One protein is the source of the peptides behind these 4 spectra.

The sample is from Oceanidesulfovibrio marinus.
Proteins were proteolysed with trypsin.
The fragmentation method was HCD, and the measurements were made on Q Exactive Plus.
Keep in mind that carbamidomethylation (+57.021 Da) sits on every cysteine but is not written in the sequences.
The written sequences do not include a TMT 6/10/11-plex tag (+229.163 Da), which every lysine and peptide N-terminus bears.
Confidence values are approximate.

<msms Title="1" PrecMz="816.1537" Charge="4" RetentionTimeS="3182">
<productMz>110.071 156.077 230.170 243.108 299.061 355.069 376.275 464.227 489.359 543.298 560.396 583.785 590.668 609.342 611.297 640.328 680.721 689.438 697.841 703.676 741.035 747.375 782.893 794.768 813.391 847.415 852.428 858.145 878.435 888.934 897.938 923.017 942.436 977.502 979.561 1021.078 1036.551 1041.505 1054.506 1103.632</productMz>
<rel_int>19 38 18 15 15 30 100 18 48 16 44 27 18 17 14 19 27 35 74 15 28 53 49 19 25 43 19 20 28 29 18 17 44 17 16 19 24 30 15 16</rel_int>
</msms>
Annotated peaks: y4 = 464.227, y5 +F = 611.297, y7 +TT = 813.391, y8 +E = 942.436, y9 +V = 1041.505, b8(2+) = 583.785, b9(2+) +I = 640.328, b10(2+) +D = 697.841, b11(2+) +V = 747.375, b12(2+) +A = 782.893, b13(2+) +E = 847.415, b14(2+) +T = 897.938, b17(2+) +AQN = 1054.506, y8-CH4SO = 878.435, y9-CH4SO = 977.502, b14-H2O(2+) = 888.934, internal-QN = 243.108, imm(H) = 110.071, tag ion = 230.170
ID: NLEEHGEQIDVAETAQNLVETTFAM[Oxidation]AR
Posterior probability: 0.99

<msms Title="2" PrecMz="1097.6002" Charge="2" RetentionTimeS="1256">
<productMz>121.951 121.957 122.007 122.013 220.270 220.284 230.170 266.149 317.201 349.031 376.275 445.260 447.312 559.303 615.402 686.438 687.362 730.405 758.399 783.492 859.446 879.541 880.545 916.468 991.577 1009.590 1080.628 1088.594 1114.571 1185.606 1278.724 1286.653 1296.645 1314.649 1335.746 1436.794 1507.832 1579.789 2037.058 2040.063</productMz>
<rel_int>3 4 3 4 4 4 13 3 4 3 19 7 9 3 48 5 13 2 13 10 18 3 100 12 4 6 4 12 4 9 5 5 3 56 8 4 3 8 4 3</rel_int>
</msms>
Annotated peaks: y1 +K = 376.275, y2 +A = 447.312, y4 +PA = 615.402, y5 +A = 686.438, y6 +P = 783.492, y7 +P = 880.545, y8 +E = 1009.590, y9 +A = 1080.628, y11 +PT = 1278.724, y12 +G = 1335.746, y13 +T = 1436.794, y14 +A = 1507.832, b1 +S = 317.201, b2 +Q = 445.260, b4 +GG = 559.303, b5 +Q = 687.362, b6 +A = 758.399, b7 +T = 859.446, b8 +G = 916.468, b10 +PT = 1114.571, b11 +A = 1185.606, b12 +E = 1314.649, b15 +PPA = 1579.789, y8-H2O = 991.577, b12-H2O = 1296.645, a6 = 730.405, a12 = 1286.653, precursor-H2O(2+) = 1088.594, internal-PPA = 266.149, tag ion = 230.170
ID: SQGGQATGPTAEPPAPAAK
Posterior probability: 0.99

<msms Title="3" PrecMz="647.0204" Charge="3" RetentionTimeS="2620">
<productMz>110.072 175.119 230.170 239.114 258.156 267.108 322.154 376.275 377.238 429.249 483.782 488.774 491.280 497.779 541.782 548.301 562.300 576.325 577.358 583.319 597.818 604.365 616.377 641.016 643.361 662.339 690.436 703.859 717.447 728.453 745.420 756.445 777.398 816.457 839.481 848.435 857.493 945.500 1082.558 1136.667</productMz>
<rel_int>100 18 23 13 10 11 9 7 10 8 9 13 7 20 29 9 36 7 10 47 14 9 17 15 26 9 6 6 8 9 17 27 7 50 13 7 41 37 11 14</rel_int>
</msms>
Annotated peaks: y1 +R = 175.119, y5 = 616.377, y6 +E = 745.420, y7 +A = 816.457, y8 +E = 945.500, y9 +H = 1082.558, y9(2+) = 541.782, b4 = 643.361, b5 +L = 756.445, b6 +T = 857.493, b7(2+) +H = 497.779, b8(2+) +E = 562.300, b9(2+) +A = 597.818, b10(2+) +E = 662.339, b6-H2O = 839.481, b7-H2O(2+) = 488.774, b11-H2O(2+) = 703.859, a5 = 728.453, precursor-H2O(3+) = 641.016, internal-TH = 239.114, internal-HE = 267.108, imm(H) = 110.072, tag ion = 230.170
ID: ELNGLTHEAETLLNR
Posterior probability: 0.99

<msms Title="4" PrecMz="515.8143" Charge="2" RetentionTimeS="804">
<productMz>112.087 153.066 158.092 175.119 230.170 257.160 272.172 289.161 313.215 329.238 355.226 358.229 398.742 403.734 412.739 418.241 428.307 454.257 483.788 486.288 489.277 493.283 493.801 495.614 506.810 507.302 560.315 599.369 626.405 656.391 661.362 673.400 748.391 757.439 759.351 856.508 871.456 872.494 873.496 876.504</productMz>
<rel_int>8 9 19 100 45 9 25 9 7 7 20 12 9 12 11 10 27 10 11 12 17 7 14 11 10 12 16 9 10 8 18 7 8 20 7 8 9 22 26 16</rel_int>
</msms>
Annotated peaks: y1 +R = 175.119, y6 = 673.400, b1 +Q = 358.229, b2 +Q = 486.288, b3 +L = 599.369, b4 +G = 656.391, b5 +T = 757.439, b6 +V = 856.508, y1-NH3 = 158.092, y2-NH3 = 257.160, precursor-H2O(2+) = 506.810, precursor-NH3(2+) = 507.302, imm(R-NH3) = 112.087, tag ion = 230.170
ID: QQLGTVR
Posterior probability: 0.99

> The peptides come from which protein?
Chemotaxis protein CheA (E8L03_05850, A0ABX6ND03).

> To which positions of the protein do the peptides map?
ELNGLTHEAETLLNR (266-280), QQLGTVR (386-392), SQGGQATGPTAEPPAPAAK (478-496), NLEEHGEQIDVAETAQNLVETTFAMAR (626-652).

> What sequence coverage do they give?
Residues covered: 68; residues in the protein: 991; coverage: 7%.